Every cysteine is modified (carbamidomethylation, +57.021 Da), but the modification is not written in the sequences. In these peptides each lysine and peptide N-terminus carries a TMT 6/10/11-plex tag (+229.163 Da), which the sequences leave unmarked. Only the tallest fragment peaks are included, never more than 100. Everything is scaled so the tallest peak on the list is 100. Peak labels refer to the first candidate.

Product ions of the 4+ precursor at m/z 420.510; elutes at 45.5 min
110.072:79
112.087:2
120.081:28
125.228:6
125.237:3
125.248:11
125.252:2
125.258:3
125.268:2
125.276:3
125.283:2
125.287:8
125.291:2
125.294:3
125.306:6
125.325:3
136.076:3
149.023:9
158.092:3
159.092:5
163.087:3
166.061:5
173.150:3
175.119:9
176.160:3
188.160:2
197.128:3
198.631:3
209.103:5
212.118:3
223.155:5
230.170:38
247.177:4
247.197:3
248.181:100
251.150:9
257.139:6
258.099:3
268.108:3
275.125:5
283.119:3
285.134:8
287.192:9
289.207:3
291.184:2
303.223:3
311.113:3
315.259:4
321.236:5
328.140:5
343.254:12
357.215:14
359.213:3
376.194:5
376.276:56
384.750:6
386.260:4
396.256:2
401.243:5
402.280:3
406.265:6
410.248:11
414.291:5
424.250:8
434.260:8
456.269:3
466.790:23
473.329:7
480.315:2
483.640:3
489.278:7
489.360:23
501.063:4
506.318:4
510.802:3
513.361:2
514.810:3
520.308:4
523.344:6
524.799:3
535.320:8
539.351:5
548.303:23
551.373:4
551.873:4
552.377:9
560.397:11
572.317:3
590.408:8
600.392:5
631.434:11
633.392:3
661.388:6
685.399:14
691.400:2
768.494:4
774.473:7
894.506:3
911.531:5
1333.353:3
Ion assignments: H immonium = 110.07 | F immonium = 120.08 | tag ion = 230.17 | b1 = 287.19 | y1 = 376.28 | y5++ = 384.75 | a2 = 406.27 | b2 = 434.26 | b6++ = 456.27 | y2 = 489.36 | a3 = 520.31 | b7++ = 524.80 | b3 = 548.30 | y3 = 560.40 | y4 = 631.43 | a4 = 633.39 | b4 = 661.39 | y5 = 768.49 | b5 = 774.47 | b6-NH3 = 894.51 | b6 = 911.53
Possible identities:
1. GFNLLHHAALK (near certain)
Bonds covered: 10 of 10
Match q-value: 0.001
Observed mass: 1678.011 Da

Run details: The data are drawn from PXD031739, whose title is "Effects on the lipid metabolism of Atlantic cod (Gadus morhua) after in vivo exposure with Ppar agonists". The sample analysed here came from Gadus morhua. Experimental condition: material: liver. Protease: trypsin. Instrument: Q Exactive, HCD.